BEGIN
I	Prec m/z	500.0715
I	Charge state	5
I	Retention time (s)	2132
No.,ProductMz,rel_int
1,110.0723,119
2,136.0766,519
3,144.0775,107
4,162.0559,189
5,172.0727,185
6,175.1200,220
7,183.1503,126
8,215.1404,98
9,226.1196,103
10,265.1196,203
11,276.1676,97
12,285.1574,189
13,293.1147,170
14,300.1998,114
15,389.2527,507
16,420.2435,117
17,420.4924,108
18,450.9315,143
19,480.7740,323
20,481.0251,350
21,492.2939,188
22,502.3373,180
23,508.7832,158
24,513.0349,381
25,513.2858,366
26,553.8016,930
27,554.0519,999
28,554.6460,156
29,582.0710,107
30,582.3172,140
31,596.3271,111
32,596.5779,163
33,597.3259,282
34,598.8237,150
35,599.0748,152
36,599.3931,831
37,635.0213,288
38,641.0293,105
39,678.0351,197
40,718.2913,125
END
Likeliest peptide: NGLYEIENGRPRNPAGRTGLVGR (confidence 60%)
Neutral mass: 2495.321 Da
What each peak is:
136.0766  imm Y
144.0775  a2
172.0727  b2
175.1200  y1
285.1574  b3
450.9315  y13(3+)
492.2939  y10(2+)

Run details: Sampled organism(s): Homo sapiens. Digestion was done with trypsin. Fragment ions were generated by HCD.